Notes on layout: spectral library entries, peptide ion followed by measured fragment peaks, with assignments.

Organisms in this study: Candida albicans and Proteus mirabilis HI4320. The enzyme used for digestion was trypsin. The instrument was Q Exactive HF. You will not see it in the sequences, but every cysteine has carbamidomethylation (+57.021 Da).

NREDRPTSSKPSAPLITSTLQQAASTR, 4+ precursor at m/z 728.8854
129.102; 25
130.087; 8
136.076; 13
147.113; 13
157.134; 19
171.077; 11
175.119; 24 "y1"
183.149; 53 "int(PL-CO)"
185.129; 12
187.144; 9 "int(IT-CO)"
211.144; 44 "int(PL)"
214.155; 8 "int(LQ-CO)"
215.139; 9 "int(IT)"
218.150; 10
238.120; 10
239.115; 10
242.150; 22 "int(LQ)"
249.121; 8
272.125; 8
276.102; 49
276.166; 12 "y2"
279.134; 7
311.135; 8
324.230; 9 "int(PLI)"
331.235; 8
355.235; 36
363.201; 28 "y3"
400.195; 8 "b3"
406.142; 20
434.236; 40 "y4"
436.292; 8
454.303; 9
499.260; 9
505.273; 61 "y5"
515.222; 24 "b4"
536.953; 7
537.287; 17
590.315; 11
616.312; 11 "y6-NH3"
633.332; 66 "y6"
671.330; 8 "b5"
675.364; 9
699.859; 15
700.360; 17
701.345; 9
713.854; 18 "b13++"
718.370; 9
744.369; 21 "y7-NH3"
761.389; 100 "y7"
805.427; 8
818.921; 10 "b15++"
819.422; 18 "b15++ 13C"
831.460; 13
874.474; 43 "y8"
903.961; 8
932.501; 12
943.519; 7
975.526; 39 "y9"
1011.516; 8 "b19-NH3++"
1033.546; 12
1062.558; 41 "y10"
1146.574; 9 "y11-NH3"
1163.599; 47 "y11"
1276.681; 11 "y12"
Assignment confidence: high